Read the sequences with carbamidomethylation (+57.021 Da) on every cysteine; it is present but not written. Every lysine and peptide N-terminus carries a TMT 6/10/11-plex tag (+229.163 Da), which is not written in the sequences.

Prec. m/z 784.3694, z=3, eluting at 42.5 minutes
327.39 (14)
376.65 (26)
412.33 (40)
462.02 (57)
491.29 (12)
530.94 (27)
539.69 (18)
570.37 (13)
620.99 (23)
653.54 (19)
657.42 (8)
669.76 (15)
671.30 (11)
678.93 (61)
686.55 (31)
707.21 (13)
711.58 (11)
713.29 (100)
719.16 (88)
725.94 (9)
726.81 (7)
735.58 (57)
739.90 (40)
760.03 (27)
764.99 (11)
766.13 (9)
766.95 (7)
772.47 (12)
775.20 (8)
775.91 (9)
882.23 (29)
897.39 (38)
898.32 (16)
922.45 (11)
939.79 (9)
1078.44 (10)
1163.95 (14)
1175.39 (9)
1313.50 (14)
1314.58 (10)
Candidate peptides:
- ASAGHVAVSS[Phospho]PT[Phospho]PETGPLQR | 80%
- ASAGHVAVS[Phospho]SPT[Phospho]PETGPLQR | 10%
Organism: Homo sapiens | Neutral mass: 2350.086 Da
Ion assignments (first sequence):
b5^2 327.39
b6^2 376.65
b7^2 412.33
b8^2 462.02
y5 570.37
b5 or y6-18 653.54
y6 671.30
b12-98^2 678.93
b12-18^2 719.16
y13^2 764.99
y8 897.39
y8+i 898.32
b8 922.45
y9 1078.44
y10 1175.39

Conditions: Origin (species): Homo sapiens. Protein cleavage by trypsin. Fragment spectra were generated by CID and measured on Orbitrap Fusion Lumos. Expect fragment mass errors of up to 0.5 m/z.